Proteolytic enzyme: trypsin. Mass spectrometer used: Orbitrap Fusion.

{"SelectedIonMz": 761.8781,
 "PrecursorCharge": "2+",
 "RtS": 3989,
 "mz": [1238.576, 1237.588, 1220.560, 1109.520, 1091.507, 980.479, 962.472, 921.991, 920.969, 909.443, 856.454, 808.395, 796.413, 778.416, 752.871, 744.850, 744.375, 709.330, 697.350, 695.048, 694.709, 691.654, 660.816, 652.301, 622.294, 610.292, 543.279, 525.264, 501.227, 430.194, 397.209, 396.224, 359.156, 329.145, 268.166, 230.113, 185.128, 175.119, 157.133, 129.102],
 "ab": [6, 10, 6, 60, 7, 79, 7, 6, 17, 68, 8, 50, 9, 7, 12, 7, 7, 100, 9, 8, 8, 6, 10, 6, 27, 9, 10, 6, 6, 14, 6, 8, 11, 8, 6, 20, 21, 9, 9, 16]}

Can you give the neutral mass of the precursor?
M = (m/z − 1.00728) × 2 = 1521.742 Da.

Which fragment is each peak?
175.12	y1
622.29	y5
709.33	y6
808.40	y7
909.44	y8
980.48	y9
1109.52	y10
1237.59	y11
185.13	b2
543.28	b5
962.47	y9-H2O
1091.51	y10-H2O
1220.56	y11-NH3
610.29	y11-H2O^2
660.82	y12-H2O^2
268.17	b3-H2O
396.22	b4-H2O
397.21	b4-NH3
525.26	b5-H2O
697.35	b7-H2O
796.41	b8-H2O
157.13	a2
752.87	parent-H2O^2
230.11	int(TQ)
329.15	int(QEA)
359.16	int(TQE)
430.19	int(ATQE)

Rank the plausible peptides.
{"IATQEATVSGNFER": 0.99}

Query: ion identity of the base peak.
The peak at m/z 709.330 is y6: the last 6 residues (SGNFER), charge 1+.

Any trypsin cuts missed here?
No.

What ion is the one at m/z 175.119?
The peak at m/z 175.119 is y1: the last residue (R), charge 1+.

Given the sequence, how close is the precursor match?
Calculated m/z: 761.8784; error: -0.5 ppm.